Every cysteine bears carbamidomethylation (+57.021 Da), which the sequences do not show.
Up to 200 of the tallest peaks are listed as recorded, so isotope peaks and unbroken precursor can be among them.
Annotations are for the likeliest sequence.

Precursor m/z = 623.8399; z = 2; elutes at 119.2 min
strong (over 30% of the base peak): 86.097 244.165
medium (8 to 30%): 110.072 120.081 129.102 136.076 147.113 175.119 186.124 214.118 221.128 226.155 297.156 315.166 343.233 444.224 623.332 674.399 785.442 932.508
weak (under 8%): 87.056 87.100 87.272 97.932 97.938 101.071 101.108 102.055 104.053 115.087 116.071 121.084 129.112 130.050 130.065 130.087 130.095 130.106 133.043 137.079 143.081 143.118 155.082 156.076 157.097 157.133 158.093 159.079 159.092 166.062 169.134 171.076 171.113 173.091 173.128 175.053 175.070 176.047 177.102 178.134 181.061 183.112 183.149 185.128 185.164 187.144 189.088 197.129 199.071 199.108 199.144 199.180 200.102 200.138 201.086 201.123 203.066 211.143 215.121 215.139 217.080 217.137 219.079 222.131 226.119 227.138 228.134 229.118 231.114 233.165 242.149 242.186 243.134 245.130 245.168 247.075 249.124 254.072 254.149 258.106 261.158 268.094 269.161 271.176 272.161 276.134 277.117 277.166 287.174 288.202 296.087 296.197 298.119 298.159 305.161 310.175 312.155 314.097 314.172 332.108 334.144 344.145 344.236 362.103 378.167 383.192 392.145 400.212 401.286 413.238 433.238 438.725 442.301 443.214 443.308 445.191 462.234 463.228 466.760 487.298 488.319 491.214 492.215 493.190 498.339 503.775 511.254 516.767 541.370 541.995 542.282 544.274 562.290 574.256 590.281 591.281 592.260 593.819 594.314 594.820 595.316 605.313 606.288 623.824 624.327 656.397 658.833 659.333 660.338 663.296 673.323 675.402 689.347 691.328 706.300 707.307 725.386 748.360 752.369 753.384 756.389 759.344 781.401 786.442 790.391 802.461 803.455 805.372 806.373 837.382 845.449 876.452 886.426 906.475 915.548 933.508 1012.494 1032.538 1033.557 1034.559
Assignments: 147.11: y1 | 244.17: y2 | 343.23: y3 | 442.30: y4 | 541.37: y5 | 656.40: y6 | 785.44: y7 | 932.51: y8 | 466.76: y8²⁺ | 1033.56: y9 | 214.12: b2 | 315.17: b3 | 462.23: b4 | 706.30: b6 | 805.37: b7 | 129.10: y1-H2O | 130.09: y1-NH3 | 226.16: y2-H2O | 227.14: y2-NH3 | 297.16: b3-H2O | 444.22: b4-H2O | 886.43: b8-H2O | 186.12: a2 | 287.17: a3 | 169.13: int. VP-CO | 187.14: int. IT-CO | 197.13: int. VP | 199.14: int. VV | 215.14: int. IT | 221.13: int. TF-CO | 231.11: int. TF-H2O | 249.12: int. TF | 277.12: int. FE | 296.20: int. VVP | 314.17: int. DVV | 344.15: int. EDV | 378.17: int. TFE | 392.15: int. FED | 413.24: int. DVVV | 443.21: int. EDVV | 491.21: int. FEDV | 493.19: int. TFED | 86.10: Imm-L/I | 101.11: Imm-K | 102.06: Imm-E | 120.08: Imm-F | 87.10: Imm-L/I isotope | 121.08: Imm-F isotope | 215.12: b2 isotope | 222.13: int. TF-CO isotope | 245.17: y2 isotope | 298.16: b3-H2O isotope | 344.24: y3 isotope | 443.31: y4 isotope | 492.22: int. FEDV isotope | 707.31: b6 isotope | 786.44: y7 isotope | 806.37: b7 isotope | 933.51: y8 isotope | 1034.56: y9 isotope
Match: [+43.0058]-GITFEDVVVPK [strong, 85%] / something else [very weak, 15%]
PTMs: carbamylation on the N-terminus | Formula: C57H91N13O18 | Calculated mass: 1245.6605 Da | Mass error: +3.8 ppm | Share of listed intensity explained: 60% | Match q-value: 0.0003 | Neutral mass: 1245.665 Da | Stretches of unproven order: G1-I2

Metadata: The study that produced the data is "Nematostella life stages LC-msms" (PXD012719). Material from Nematostella vectensis was analysed. The sample was digested using trypsin. These are HCD spectra acquired on Q Exactive.